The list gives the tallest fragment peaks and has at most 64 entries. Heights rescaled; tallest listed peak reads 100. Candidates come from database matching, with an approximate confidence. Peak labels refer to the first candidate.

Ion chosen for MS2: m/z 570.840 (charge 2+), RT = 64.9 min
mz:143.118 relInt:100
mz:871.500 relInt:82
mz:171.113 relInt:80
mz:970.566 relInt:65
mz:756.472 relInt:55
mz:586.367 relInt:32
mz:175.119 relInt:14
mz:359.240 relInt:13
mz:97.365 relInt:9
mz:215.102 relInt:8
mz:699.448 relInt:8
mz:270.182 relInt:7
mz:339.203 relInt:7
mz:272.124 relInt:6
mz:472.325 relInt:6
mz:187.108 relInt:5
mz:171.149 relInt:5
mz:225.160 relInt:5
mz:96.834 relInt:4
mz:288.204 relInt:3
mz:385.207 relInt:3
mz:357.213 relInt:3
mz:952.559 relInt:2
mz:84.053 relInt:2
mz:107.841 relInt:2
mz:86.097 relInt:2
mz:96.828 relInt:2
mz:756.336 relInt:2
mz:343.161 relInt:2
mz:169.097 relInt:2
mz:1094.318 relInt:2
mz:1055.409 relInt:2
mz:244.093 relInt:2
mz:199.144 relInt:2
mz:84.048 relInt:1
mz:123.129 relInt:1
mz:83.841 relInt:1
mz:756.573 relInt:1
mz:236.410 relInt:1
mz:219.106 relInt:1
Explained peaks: y1 175.119 | y2 288.204 | y3 359.240 | y4 472.325 | y5 586.367 | y6 699.448 | y7 756.472 | y8 871.500 | y9 970.566 | b2 171.113 | b3 270.182 | b4 385.207 | y9-H2O 952.559 | a2 143.118 | a4 357.213 | internal VV-CO 171.149 | internal VD-CO 187.108 | internal VV 199.144 | internal VD 215.102 | internal VDG 272.124 | imm(L/I) 86.097
Peptide candidates:
#1 AVVDGINIAIR (prob. 99%)
Bond coverage: 9 of 10 | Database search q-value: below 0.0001 | From protein: Large ribosomal subunit protein uL24 (rplX, A1B038) | Location: 35-45 | Taxon: Paracoccus denitrificans | Observed mass: 1139.665 Da | Residues the ladder does not order: A1-V2

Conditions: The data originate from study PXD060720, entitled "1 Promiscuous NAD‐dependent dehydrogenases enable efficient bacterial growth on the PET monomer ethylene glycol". Taxon: Paracoccus denitrificans SD1. Sample details: material: cells. The peptides result from digestion with trypsin. Data were collected with HCD fragmentation on Orbitrap Exploris 480.